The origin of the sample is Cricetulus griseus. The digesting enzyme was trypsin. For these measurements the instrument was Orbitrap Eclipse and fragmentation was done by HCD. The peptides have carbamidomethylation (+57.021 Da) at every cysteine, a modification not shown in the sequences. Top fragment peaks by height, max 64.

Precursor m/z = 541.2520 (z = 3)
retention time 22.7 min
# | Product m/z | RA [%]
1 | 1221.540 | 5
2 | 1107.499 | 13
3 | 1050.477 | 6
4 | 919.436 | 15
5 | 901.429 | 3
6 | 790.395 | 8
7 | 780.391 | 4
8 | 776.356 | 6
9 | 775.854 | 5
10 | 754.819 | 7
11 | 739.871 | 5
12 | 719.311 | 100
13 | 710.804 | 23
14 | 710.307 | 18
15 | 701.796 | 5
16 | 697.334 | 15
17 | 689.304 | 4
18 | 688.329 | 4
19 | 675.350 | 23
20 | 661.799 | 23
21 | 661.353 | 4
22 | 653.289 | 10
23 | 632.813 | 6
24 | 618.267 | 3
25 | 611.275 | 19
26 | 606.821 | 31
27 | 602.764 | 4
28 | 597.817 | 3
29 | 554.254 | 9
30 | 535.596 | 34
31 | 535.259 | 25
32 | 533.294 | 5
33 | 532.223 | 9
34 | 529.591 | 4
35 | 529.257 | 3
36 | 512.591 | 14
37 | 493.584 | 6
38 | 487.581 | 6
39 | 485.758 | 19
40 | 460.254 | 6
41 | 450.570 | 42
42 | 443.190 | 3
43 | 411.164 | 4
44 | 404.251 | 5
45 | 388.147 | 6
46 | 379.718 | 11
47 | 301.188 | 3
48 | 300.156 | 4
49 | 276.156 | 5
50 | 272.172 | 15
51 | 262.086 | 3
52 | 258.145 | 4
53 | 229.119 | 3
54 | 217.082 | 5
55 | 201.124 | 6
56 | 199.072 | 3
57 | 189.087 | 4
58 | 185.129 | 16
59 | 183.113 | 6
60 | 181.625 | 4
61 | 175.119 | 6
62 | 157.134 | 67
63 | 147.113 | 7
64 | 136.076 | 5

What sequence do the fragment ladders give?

With m/z 541.2520 and charge 3+, the precursor has a neutral mass of 1620.734 Da.

y series (read from the C-terminus; start 19.018, water plus a proton):
y1 147.113: +128.095 = K
y2 276.156: +129.043 = E
y3 404.251: +128.095 = K
y4 533.294: +129.043 = E
y5 661.353: +128.059 = Q
y6 790.395: +129.042 = E
y7 919.436: +129.041 = E
y8 1050.477: +131.041 = M
y9 1107.499: +57.022 = G
y10 1221.540: +114.041 = N
The last y ion falls 400.20 short of MH+, which corresponds to a stretch that the mass alone does not identify

Reading the b ions from the N-terminus, with a proton (1.007) as the start:
b2 185.129: +184.122 = possibly A + L/I (order not shown)
b3 300.156: +115.027 = D

b 300.156 plus y 1221.540 differs from the neutral mass plus two protons by 101.05 = T

So far the sequence reads {184.122}DTNGMEEQEKEK, with masses in place of the unread parts.

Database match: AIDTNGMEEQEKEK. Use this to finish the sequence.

AI weighs 184.121, for the gap of 184.122.
Its calculated mass is 1620.730 Da, and the precursor gives 1620.734.

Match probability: 99%
Labelled peaks: 147.11 (y_1) | 276.16 (y_2) | 404.25 (y_3) | 533.29 (y_4) | 661.35 (y_5) | 790.40 (y_6) | 919.44 (y_7) | 1050.48 (y_8) | 1107.50 (y_9) | 554.25 (y_9++) | 1221.54 (y_10) | 611.28 (y_10++) | 661.80 (y_11++) | 719.31 (y_12++) | 775.85 (y_13++) | 185.13 (b_2) | 300.16 (b_3) | 258.15 (y_2-H2O) | 901.43 (y_7-H2O) | 602.76 (y_10-NH3++) | 653.29 (y_11-NH3++) | 710.31 (y_12-H2O++) | 710.80 (y_12-NH3++) | 157.13 (a_2) | 189.09 (internal DT-CO) | 199.07 (internal DT-H2O) | 201.12 (internal ID-CO) | 217.08 (internal DT) | 229.12 (internal ID) | 388.15 (internal DTNG) | 776.36 (y_13++ iso1)